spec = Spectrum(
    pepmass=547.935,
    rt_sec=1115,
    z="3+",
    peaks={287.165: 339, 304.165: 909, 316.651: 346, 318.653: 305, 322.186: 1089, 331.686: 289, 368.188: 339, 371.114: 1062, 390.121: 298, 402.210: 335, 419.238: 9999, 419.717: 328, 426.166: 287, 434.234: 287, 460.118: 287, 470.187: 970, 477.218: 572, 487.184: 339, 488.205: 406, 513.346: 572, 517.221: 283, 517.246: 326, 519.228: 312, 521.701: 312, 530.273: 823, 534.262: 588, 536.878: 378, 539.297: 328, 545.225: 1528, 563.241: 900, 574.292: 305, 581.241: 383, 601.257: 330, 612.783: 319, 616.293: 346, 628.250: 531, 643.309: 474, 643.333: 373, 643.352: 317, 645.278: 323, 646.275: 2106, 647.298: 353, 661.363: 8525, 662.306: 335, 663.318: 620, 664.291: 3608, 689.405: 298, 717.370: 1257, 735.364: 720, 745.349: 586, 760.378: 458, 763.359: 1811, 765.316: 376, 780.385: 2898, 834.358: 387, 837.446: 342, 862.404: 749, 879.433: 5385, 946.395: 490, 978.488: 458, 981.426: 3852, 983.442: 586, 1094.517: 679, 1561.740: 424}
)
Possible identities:
  FKDGDTVW[+31.9898]IEPFR: 90%
Calculated monoisotopic mass: 1640.7835 Da | Bonds covered: 7 of 12 | Source protein: 4Fe-4S ferredoxin iron-sulfur binding domain protein (Amuc_0984, B2UQS8) | Taxon: Akkermansia muciniphila | Order not shown by the fragments: F1-D5, F12-R13
Labelled peaks:
322.19,y2+
402.21,y3-NH3+
419.24,y3+
530.27,y4-H2O+
563.24,b5+
643.35,y5-H2O+
646.28,b6-H2O+
661.36,y5+
664.29,b6+
735.36,a7+
745.35,b7-H2O+
763.36,b7+
862.40,y6-NH3+
879.43,y6+
981.43,b8+
1094.52,b9+

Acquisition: Organism(s): Akkermansia muciniphila ATCC BAA-835. The sample: strain: ATCC BAA-835; treatment: monoculture; medium: BHI base medium; material: cell pellet; time: 24 h. The proteins underwent trypsin digestion. MS instrument: timsTOF Pro.